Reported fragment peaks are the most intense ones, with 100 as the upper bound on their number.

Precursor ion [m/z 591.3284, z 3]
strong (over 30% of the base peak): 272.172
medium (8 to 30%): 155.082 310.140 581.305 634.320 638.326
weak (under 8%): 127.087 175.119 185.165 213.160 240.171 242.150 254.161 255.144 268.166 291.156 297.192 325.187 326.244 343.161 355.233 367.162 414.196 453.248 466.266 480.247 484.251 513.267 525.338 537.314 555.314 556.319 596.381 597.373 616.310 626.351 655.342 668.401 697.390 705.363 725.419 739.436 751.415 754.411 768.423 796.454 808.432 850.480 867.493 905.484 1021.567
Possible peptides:
#1 VLLQAAEAAPGLGPPDPR, 99%
Modified residues: none
Chemical formula: C79H130N22O24
Error: +0.3 ppm
Backbone bonds with an ion: 14 of 17
Protein's organism: Homo sapiens
Neutral mass: 1770.963 Da
Residues the ladder does not order: V1-L2, Q4-A5, P15-D16
Matched peaks: 127.09 (int(PG-CO)), 155.08 (int(PG)), 175.12 (y_1+), 185.17 (a_2+), 213.16 (b_2+), 242.15 (int(LQ)), 254.16 (y_2-H2O+), 255.14 (y_2-NH3+), 268.17 (int(PGL)), 272.17 (y_2+), 291.16 (y_5++), 310.14 (int(PPD)), 325.19 (int(PGLG)), 326.24 (b_3+), 343.16 (int(AAEA)), 355.23 (int(LLQ)), 367.16 (int(GPPD)), 453.25 (y_9++), 480.25 (y_10-NH3++), 484.25 (y_4+), 525.34 (b_5+), 581.31 (y_5+), 596.38 (b_6+), 638.33 (y_6+), 725.42 (b_7+), 751.42 (y_7+), 796.45 (b_8+), 808.43 (y_8+), 867.49 (b_9+), 905.48 (y_9+), 1021.57 (b_11+)

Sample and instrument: The sample was obtained from Homo sapiens. The peptide ions were fragmented by HCD.